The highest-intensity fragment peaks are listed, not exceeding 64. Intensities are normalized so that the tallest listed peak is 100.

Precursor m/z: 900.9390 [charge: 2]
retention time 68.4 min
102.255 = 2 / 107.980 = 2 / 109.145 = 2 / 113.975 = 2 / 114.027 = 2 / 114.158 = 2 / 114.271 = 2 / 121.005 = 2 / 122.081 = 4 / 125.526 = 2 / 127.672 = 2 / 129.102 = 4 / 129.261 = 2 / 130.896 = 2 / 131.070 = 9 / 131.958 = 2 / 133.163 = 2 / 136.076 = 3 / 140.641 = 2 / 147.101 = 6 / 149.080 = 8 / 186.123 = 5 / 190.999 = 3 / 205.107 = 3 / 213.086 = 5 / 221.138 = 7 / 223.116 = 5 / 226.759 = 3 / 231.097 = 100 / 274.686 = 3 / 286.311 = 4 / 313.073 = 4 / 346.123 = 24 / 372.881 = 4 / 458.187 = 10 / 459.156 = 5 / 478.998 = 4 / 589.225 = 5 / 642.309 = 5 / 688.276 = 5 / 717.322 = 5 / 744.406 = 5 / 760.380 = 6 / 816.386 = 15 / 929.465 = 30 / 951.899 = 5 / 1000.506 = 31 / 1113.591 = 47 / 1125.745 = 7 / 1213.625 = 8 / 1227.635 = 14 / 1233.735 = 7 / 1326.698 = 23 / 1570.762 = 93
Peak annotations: y2-H2O (213.086); y2 (231.097); y3 (346.123); int NVED (458.187); b5 (589.225); y6 (688.276); b6 (717.322); b7 (816.386); b8 (929.465); b9 (1000.506); b10 (1113.591); b11 (1227.635); b12 (1326.698); b14 (1570.762)
Candidate: GETDWKVIAINVEDPD (0.99)
Mods: none
Elemental formula: C79H121N19O29
Calculated monoisotopic mass: 1799.8578 Da
Mass error: +3.2 ppm
Share of listed intensity explained: 72%
Bond coverage: 10 of 15
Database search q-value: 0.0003
Source protein: Inorganic pyrophosphatase (PPA1, P37980)
Location: 150-165
Observed mass: 1799.863 Da
Order not shown by the fragments: G1-W5, P15-D16

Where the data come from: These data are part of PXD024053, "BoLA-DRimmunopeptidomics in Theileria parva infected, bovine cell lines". The biological material was derived from Bos taurus. Protease: none.